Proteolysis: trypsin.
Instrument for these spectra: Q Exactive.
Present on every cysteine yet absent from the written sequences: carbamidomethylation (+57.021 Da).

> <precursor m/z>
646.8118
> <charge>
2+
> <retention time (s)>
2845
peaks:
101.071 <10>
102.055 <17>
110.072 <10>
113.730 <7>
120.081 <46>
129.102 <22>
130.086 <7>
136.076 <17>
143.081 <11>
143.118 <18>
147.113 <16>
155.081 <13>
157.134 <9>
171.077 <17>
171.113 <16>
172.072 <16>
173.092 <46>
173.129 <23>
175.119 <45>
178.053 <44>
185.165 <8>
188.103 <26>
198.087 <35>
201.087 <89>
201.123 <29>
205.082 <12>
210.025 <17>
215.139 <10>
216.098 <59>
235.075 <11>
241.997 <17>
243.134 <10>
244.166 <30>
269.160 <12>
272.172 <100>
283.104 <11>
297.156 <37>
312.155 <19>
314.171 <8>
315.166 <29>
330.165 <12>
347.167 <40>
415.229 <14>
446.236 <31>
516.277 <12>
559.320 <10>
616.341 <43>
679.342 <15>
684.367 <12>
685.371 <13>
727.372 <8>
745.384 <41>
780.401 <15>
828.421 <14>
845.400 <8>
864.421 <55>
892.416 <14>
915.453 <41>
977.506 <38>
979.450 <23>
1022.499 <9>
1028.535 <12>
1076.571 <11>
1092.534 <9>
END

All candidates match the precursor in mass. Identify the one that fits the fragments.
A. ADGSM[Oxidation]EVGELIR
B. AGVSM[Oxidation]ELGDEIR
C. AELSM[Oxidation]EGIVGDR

C, sequence AELSM[Oxidation]EGIVGDR.

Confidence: firm, 99%
Assignments: Imm-E 102.06 | a2 173.09 | y1 175.12 | b2 201.09 | internal-ELS-H2O 312.16 | b3 314.17 | internal-ELS 330.17 | y3 347.17 | y4 446.24 | y5 559.32 | y6 616.34 | y7-H2O 727.37 | y7 745.38 | y8-CH4SO 828.42 | y8 892.42 | y9-CH4SO 915.45 | y9 979.45 | y10-CH4SO 1028.54 | y10 1092.53